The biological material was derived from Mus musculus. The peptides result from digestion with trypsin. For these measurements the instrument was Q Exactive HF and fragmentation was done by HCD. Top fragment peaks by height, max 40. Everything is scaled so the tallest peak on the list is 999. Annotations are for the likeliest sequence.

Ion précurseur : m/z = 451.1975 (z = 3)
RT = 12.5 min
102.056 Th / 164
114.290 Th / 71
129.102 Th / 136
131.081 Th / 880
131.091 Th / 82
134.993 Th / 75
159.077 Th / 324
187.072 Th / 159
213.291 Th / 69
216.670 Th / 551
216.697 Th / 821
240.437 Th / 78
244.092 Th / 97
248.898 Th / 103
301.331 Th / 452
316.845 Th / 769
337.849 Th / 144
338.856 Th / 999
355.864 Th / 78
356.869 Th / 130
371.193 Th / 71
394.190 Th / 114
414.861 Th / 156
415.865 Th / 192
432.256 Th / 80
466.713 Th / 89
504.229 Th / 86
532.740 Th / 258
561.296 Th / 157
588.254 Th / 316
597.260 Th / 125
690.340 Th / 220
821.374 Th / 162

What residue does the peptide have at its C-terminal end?
K, that is, lysine.

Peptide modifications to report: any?
Nope.

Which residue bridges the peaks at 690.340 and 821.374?
The spacing of 131.034 matches methionine (M), whose residue mass is 131.040.

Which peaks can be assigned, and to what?
| m/z | ion |
|---|---|
| 432.256 | y3 +REK |
| 561.296 | y4 +E |
| 690.340 | y5 +E |
| 821.374 | y6 +M |
| 504.229 | y8^2 +GE |
| 532.740 | y9^2 +G |
| 597.260 | y10^2 +E |
| 159.077 | b2 +SA |
| 129.102 | y1-H2O |
| 466.713 | y7-H2O^2 |
| 588.254 | y10-H2O^2 |
| 131.081 | a2 |
| 244.092 | int EGG |
| 102.056 | immonium E |

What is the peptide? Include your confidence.
SAEGGEMEEREK (near certain, 99%)